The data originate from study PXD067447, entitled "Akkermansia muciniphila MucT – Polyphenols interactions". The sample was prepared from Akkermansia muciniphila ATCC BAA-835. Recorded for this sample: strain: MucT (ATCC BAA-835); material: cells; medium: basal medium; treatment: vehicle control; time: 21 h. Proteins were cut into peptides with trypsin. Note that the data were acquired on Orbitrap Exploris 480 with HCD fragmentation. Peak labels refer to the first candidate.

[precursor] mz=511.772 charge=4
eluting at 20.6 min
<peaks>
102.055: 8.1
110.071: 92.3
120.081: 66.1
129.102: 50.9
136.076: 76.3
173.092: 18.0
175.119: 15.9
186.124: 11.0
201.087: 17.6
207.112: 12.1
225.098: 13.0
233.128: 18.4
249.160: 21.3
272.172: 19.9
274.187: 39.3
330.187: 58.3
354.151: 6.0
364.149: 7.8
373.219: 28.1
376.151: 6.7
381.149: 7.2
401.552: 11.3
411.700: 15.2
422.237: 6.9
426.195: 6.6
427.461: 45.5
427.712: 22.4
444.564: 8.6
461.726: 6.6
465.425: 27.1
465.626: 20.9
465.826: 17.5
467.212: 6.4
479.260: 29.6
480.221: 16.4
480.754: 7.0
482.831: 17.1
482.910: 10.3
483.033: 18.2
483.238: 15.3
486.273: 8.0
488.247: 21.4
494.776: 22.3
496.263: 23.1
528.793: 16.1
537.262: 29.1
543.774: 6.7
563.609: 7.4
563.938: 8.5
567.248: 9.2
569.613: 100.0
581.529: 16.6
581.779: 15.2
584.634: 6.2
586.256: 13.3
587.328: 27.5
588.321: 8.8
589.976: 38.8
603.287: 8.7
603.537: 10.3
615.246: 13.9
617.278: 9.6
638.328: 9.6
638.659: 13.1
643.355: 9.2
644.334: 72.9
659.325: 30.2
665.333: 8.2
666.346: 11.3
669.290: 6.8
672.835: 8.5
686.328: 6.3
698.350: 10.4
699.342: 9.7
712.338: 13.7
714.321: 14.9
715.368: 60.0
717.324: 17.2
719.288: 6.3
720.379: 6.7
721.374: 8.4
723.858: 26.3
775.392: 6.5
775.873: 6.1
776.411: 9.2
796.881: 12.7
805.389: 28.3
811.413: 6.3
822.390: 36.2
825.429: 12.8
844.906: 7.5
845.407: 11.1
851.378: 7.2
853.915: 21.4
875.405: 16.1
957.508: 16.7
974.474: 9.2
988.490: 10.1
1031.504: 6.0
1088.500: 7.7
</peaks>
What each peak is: y1 (175.119), y2 (272.172), y3 (373.219), y4 (488.247), y6 (715.368), y7^2+ (422.237), y9 (957.508), y9^2+ (479.260), y10^2+ (528.793), y16^3+ (589.976), y17^3+ (644.334), b7 (825.429), b8 (988.490), y6-NH3 (698.350), b13-H2O^2+ (720.379), a2 (249.160), Imm-F (120.081), Imm-Y (136.076)
Proposed sequence: IYTRFSGYVGGKQVDTPR
Confidence: secure, 99%
Formula: C92H142N26O27 | Calculated mass: 2043.0538 Da | Backbone bonds with an ion: 11 of 17 | Taxon: Akkermansia muciniphila | Precursor neutral mass: 2043.059 Da